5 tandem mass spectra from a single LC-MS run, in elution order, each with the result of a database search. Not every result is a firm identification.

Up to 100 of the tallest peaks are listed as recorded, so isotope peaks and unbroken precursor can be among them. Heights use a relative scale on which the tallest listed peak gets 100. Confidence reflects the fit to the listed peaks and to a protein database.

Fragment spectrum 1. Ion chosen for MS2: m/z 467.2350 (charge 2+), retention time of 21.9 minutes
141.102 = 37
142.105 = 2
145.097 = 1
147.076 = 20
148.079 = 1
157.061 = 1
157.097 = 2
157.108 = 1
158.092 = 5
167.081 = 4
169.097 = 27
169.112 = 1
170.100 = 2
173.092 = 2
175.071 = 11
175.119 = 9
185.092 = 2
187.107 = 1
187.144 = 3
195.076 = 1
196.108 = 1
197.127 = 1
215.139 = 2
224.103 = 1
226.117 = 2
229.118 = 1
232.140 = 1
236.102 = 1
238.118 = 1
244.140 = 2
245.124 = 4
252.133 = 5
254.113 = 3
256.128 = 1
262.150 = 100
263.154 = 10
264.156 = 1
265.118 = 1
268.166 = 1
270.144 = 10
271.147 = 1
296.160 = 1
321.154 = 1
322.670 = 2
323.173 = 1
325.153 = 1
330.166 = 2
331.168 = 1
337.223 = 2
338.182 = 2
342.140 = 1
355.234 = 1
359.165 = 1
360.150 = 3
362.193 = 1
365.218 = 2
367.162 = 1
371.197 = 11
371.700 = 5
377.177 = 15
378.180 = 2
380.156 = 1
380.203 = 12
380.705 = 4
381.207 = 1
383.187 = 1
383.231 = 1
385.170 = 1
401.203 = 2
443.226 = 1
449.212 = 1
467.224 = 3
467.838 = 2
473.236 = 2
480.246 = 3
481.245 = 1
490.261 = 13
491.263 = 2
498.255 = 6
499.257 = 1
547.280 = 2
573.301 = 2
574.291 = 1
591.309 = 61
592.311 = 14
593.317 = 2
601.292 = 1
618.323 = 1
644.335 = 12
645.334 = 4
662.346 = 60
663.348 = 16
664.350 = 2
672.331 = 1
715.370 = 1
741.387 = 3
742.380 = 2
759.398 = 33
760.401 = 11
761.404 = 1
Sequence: LDTGGDLSR (prob. 55%); LDTGGLDSR (prob. 40%)
Neutral mass: 932.455 Da
Assigned peaks, assuming the first:
262.150  y2
490.261  y4
263.154  y2 13C
175.119  y1
158.092  y1-NH3
245.124  y2-NH3
491.263  y4 13C
547.280  y5
330.166  b3
244.140  y2-H2O
473.236  y4-NH3
229.118  b2
157.108  y1-H2O
264.156  y2 13C2
331.168  b3 13C

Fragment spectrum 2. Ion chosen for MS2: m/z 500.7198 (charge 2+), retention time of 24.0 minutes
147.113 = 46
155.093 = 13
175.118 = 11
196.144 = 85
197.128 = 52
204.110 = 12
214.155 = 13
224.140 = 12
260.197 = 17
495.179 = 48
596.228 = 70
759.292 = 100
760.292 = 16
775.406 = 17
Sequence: QIYTC[Carbamidomethyl]C[Carbamidomethyl]R (prob. 99%)
Formula: C40H65N13O13S2
Calculated monoisotopic mass: 999.4266 Da
Share of listed intensity explained: 53%
From protein: Proteasomal ATPase-associated factor 1 (PAAF1, Q9BRP4)
Neutral mass: 999.425 Da
Order taken from the database: Q1-I2
Assigned peaks:
759.292  y5
596.228  y4
495.179  y3
760.292  y5 13C
214.155  a2
224.140  b2-H2O
175.118  y1

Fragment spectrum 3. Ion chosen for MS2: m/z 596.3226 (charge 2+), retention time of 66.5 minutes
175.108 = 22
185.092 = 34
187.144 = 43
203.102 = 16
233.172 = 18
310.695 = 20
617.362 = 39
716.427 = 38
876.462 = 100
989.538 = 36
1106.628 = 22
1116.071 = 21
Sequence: TTLC[Carbamidomethyl]VSILER (prob. 90%)
Formula: C50H90N14O17S
Calculated monoisotopic mass: 1190.6329 Da
Share of listed intensity explained: 70%
From protein: 26S proteasome non-ATPase regulatory subunit 5 (PSMD5, Q16401)
Neutral mass: 1190.631 Da
Order taken from the database: S6-R10
Assigned peaks:
876.462  y7
617.362  y5
716.427  y6
989.538  y8
185.092  b2-H2O
175.108  a2
203.102  b2

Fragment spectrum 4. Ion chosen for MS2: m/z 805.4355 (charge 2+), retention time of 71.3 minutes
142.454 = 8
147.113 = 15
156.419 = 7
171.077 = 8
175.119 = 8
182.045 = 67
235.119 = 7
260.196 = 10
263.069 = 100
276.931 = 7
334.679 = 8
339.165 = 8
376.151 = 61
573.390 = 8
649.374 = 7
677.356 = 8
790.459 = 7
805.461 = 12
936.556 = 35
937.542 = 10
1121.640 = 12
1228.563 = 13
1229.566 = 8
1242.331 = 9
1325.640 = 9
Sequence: DM[Oxidation]LLANPHELSLLK (prob. 99%)
Formula: C71H120N18O22S
Calculated monoisotopic mass: 1608.8545 Da
Share of listed intensity explained: 57%
From protein: Protein DDI1 homolog 2 (DDI2, Q5TDH0)
Neutral mass: 1608.856 Da
Order taken from the database: D1-M2, A5-N6, P7-E9, L10-L12
Assigned peaks:
263.069  b2
376.151  b3
936.556  y8
147.113  y1
1121.640  y10
260.196  y2
677.356  internal-PHELSL
573.390  y5
235.119  internal-PH

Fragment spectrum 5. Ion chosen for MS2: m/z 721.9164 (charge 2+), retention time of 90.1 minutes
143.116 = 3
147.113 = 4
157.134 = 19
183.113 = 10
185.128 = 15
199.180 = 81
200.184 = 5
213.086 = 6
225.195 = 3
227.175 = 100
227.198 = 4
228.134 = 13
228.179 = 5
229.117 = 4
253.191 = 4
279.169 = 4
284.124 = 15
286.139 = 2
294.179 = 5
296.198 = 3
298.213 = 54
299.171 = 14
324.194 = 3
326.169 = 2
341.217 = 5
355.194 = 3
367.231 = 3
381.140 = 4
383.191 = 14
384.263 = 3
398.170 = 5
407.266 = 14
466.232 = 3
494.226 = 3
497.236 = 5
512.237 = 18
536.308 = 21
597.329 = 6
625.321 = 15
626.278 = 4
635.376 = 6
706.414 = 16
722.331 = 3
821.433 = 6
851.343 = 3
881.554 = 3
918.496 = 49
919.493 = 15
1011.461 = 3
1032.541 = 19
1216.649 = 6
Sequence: LLALNPDAVELFK (prob. 99%)
Formula: C68H111N15O19
Calculated monoisotopic mass: 1441.8181 Da
Share of listed intensity explained: 86%
From protein: Ubiquitin-associated domain-containing protein 1 (UBAC1, Q9BSL1)
Neutral mass: 1441.818 Da
Order taken from the database: none
Assigned peaks:
227.175  b2
199.180  a2
298.213  b3
918.496  y8
536.308  y4
1032.541  y9
157.134  internal-LA-CO
512.237  internal-PDAVE
706.414  y6
185.128  internal-LA
919.493  y8 13C
284.124  internal-PDA
625.321  internal-PDAVEL
299.171  internal-ALN
383.191  internal-PDAV
407.266  y3
228.134  internal-LN
821.433  y7
1216.649  y11
213.086  internal-PD
635.376  y5
294.179  y2
398.170  internal-NPDA
228.179  b2 13C
200.184  a2 13C
147.113  y1
229.117  internal-VE
286.139  internal-DAV

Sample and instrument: Derived from Homo sapiens. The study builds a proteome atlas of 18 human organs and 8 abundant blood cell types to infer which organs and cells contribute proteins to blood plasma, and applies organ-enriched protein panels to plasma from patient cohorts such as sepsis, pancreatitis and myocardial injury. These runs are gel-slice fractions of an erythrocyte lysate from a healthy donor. Peptides were generated by digestion with trypsin. Instrument: Q Exactive, HCD.